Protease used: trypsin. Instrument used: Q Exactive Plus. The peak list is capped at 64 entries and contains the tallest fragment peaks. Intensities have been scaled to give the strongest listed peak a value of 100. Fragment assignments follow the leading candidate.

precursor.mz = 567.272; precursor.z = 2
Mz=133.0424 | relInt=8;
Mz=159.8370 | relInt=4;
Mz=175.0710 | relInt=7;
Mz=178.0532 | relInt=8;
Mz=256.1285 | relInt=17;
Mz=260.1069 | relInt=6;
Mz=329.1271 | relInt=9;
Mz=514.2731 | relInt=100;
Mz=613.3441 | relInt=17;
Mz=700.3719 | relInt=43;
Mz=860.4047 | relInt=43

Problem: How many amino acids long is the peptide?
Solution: Residues: 11.

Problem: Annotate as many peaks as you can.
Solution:
514.2731 y5
613.3441 y6
700.3719 y7
860.4047 y8
175.0710 b2
256.1285 b3-H2O
260.1069 internal-VC[Carbamidomethyl]
133.0424 immonium C(cam)

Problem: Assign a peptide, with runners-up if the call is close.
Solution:
  SSVC[Carbamidomethyl]SVPNAGR: 0.99

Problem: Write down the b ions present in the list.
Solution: b2.

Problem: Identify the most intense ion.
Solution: m/z: 514.2731 | Ion: y5 | Description: the last 5 residues (PNAGR), charge 1+